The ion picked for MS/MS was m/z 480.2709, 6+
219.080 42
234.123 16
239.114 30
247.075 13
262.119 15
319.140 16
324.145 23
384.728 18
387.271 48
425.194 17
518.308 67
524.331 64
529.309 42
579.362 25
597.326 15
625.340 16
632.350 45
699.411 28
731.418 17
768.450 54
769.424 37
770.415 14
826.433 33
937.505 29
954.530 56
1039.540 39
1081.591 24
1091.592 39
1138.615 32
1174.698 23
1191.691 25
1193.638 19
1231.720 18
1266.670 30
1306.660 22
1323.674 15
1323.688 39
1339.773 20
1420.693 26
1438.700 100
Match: unidentified
Precursor neutral mass: 2875.582 Da

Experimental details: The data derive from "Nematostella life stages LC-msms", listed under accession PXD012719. The sample comes from Nematostella vectensis. The digestion used trypsin. Measurements were performed with Q Exactive as the instrument. Fragment peaks have been charge-reduced to 1+ wherever their charge could be determined.